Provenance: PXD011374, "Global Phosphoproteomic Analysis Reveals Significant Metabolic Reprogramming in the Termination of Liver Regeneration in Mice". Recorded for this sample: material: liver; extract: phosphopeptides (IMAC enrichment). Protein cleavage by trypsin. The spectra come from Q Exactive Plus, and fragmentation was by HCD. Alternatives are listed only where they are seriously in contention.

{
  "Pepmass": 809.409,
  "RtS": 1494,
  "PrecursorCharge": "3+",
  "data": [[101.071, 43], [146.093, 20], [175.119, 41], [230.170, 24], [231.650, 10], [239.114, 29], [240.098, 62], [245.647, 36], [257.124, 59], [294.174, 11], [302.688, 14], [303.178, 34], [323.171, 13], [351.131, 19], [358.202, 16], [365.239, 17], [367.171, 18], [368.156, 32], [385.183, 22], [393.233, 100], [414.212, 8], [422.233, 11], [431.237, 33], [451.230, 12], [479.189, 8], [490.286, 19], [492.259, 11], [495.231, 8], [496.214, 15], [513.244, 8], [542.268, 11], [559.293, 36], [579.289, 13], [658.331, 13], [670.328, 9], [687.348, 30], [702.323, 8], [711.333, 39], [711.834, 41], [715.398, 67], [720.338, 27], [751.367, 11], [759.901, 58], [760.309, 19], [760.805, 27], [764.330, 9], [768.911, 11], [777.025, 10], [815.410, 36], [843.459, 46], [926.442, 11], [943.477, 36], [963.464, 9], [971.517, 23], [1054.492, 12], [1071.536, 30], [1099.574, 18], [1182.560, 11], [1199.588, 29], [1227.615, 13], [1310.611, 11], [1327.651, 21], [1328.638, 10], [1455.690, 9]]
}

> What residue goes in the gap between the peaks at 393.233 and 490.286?
Gap 97.053: proline (P), residue mass 97.053.

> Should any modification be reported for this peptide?
Yes: a TMT 6/10/11-plex tag on the N-terminus.

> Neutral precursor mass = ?
Take the m/z, subtract 1.00728, multiply what remains by 3, and you get 2425.205 Da.

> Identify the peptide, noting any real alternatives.
(tmt)-YPPQQQQQQQQQQQQQR
P(correct): 99%

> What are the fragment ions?
101.07  immonium Q
175.12  y1
230.17  cleaved tag
257.12  int(QQ)
303.18  y2
323.17  int(PPQ)
365.24  a1
385.18  int(QQQ)
393.23  b1
414.21  y3-NH3
431.24  y3
451.23  int(PPQQ)
490.29  b2
513.24  int(QQQQ)
542.27  y4-NH3
559.29  y4
579.29  int(PPQQQ)
670.33  y5-NH3
687.35  y5
715.40  b4
815.41  y6
843.46  b5
926.44  y7-NH3
943.48  y7
971.52  b6
1054.49  y8-NH3
1071.54  y8
1099.57  b7
1182.56  y9-NH3
1199.59  y9
1227.62  b8
1310.61  y10-NH3
1327.65  y10
1455.69  y11

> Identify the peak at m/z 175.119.
The peak at m/z 175.119 comes from y1, that is, the last residue (R), charge 1+.